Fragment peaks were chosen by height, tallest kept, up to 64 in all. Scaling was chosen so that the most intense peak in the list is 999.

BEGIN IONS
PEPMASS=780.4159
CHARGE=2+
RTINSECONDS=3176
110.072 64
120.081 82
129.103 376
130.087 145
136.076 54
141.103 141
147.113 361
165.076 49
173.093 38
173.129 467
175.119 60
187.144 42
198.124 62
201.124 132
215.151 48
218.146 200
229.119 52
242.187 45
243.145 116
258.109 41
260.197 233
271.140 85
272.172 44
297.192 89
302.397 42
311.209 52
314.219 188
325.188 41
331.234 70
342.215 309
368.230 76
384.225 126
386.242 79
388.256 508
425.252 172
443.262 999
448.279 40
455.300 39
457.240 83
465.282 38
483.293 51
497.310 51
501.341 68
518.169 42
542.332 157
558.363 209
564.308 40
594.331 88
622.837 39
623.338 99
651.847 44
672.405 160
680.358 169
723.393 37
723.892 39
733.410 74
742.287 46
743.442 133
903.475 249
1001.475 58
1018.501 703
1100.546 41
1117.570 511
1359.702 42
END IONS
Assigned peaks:
- b3, 443.262
- y10, 1018.501
- y11, 1117.570
- y4, 388.256
- a2, 173.129
- y1-H2O, 129.103
- y1, 147.113
- int. K[GG]V, 342.215
- y9, 903.475
- y2, 260.197
- y6, 558.363
- int. K[GG]V-CO, 314.219
- b3-H2O, 425.252
- y12(2+), 680.358
- y7, 672.405
- b4, 542.332
- y1-NH3, 130.087
- y8, 743.442
- b2, 201.124
- int. K[GG]VD, 457.240
- y3, 331.234
- y5, 501.341
- y10-NH3, 1001.475
- y2-H2O, 242.187
- y12, 1359.702
- y11-NH3, 1100.546
- int. LK[GG]V, 455.300
Proposed peptides:
  SLK[GG]VDC[Carbamidomethyl]ANGIGALK [very high]
Mods: a diglycine remnant of ubiquitin on K3 and carbamidomethylation on C6 | Chemical formula: C65H114N20O22S | Calculated monoisotopic mass: 1558.8137 Da | Precursor error: +2.3 ppm | Bonds covered: 12 of 13 | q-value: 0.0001 | Source protein: Phosphoacetylglucosamine mutase (PGM3, O95394) | Protein positions: 207-220 | Measured neutral mass: 1558.817 Da

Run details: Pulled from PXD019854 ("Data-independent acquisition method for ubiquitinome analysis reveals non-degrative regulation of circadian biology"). Taxonomy: Homo sapiens. The digestion used trypsin. The mass spectrometer used was Q Exactive, with HCD as the fragmentation method.